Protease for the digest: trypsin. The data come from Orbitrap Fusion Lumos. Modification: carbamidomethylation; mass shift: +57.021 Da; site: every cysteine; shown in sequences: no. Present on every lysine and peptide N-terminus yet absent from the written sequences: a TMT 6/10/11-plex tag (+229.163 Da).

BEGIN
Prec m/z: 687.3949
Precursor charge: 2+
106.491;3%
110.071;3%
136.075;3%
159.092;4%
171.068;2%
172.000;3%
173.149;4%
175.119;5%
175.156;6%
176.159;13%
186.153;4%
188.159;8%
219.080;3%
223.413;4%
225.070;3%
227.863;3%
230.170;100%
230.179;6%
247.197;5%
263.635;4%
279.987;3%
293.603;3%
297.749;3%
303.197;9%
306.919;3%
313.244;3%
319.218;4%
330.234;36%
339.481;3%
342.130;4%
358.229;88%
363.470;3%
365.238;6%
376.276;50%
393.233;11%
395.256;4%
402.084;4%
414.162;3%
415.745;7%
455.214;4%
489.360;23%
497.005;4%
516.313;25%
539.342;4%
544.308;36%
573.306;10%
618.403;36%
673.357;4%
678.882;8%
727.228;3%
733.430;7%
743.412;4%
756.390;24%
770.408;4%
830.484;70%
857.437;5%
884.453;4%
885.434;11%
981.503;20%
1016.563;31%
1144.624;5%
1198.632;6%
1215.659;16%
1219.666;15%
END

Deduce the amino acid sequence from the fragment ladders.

Taking the precursor at m/z 687.3949 with its charge of 2+, we get a neutral mass of 1372.775 Da.

y-ion ladder, read starting at the C-terminus, from H2O plus a proton (19.018):
y1 376.276: +357.258 = K(+229.16)
y2 489.360: +113.084 = L/I
y3 618.403: +129.043 = E
y4 733.430: +115.027 = D
y5 830.484: +97.054 = P
y6 1016.563: +186.079 = W
From: last y ion; to: whole peptide (MH+); difference: 357.22 = Q with the terminal +229.16

Here is the b series, read from the N-terminus and starting from a proton (1.007):
b1 358.229: +357.222 = Q with the terminal +229.16
b2 544.308: +186.079 = W
b4 756.390: +212.082 = a gap that may be D + P (this step gives no order)
b5 885.434: +129.044 = E
Step from the final b ion to the whole peptide (MH+ - H2O): 470.34 = a gap that may be K(+229.16) + L/I (this step gives no order)

The spectrum is assigned to QWPDELK, calculated mass 1372.776 Da. The ladders do not distinguish L from I.

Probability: 99%
Peak identities: {"159.092": "imm. W", "230.170": "whole tag", "330.234": "a1", "342.130": "PDE internal", "358.229": "b1", "376.276": "y1", "415.745": "y5 2+", "455.214": "PDEL internal", "489.360": "y2", "516.313": "a2", "544.308": "b2", "618.403": "y3", "678.882": "parent-NH3 2+", "733.430": "y4", "756.390": "b4", "830.484": "y5", "857.437": "a5", "885.434": "b5", "1016.563": "y6"}